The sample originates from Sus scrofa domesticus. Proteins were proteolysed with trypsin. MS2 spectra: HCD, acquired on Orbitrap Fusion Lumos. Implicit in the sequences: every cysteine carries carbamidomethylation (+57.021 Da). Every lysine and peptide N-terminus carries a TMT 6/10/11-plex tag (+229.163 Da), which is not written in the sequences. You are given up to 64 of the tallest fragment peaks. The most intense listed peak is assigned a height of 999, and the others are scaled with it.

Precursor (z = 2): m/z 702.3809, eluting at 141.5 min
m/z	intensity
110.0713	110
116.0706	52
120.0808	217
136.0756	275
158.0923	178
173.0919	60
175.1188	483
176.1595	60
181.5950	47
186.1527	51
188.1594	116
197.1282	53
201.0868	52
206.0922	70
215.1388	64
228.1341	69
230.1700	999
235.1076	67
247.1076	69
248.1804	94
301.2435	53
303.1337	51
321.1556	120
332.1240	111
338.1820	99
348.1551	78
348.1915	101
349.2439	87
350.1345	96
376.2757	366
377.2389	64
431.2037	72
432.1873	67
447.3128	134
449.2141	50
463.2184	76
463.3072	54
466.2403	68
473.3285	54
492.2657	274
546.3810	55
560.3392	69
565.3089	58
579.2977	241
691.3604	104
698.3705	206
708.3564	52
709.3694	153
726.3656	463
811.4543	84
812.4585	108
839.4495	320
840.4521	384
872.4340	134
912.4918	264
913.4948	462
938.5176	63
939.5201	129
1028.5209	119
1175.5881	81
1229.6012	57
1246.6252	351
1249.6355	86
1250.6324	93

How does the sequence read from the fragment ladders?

Neutral precursor mass: 1402.747 Da, from m/z 702.3809 at charge 2+.

From a start of water plus a proton (19.018), the y ions read from the C-terminal end:
y1 175.1188: +156.1010 = R
y2 338.1820: +163.0632 = Y
y3 466.2403: +128.0583 = Q
y4 565.3089: +99.0686 = V
y? 912.4918: +347.1829 = a gap that this step does not resolve
Between the last y ion and the whole peptide (MH+): 491.26 = perhaps D + F, or M + M, after taking off the terminal +229.16 (order unknown)

We read the b series from the N-terminus, starting from a proton (1.007):
b1 377.2389: +376.2316 = F with the terminal +229.16
b2 492.2657: +115.0268 = D
b3 579.2977: +87.0320 = S
b4 726.3656: +147.0679 = F
b5 839.4495: +113.0839 = L/I
b6 938.5176: +99.0681 = V
Going from the last b ion to the whole peptide (MH+ minus water): 447.23 = a gap that this step does not resolve

Sequence matched: FDSFLVQYR (theoretical mass 1402.745 Da). The ladders do not distinguish L from I.

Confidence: 0.99
Fragment annotation: 120.08 (immonium F), 136.08 (immonium Y), 158.09 (y1-NH3), 175.12 (y1), 230.17 (whole tag), 321.16 (y2-NH3), 332.12 (int(DSF-H2O)), 338.18 (y2), 348.19 (int(SFL)), 349.24 (a1), 350.13 (int(DSF)), 377.24 (b1), 449.21 (y3-NH3), 463.22 (int(DSFL)), 466.24 (y3), 492.27 (b2), 565.31 (y4), 579.30 (b3), 698.37 (a4), 708.36 (b4-H2O), 726.37 (b4), 811.45 (a5), 839.45 (b5), 912.49 (y7), 938.52 (b6)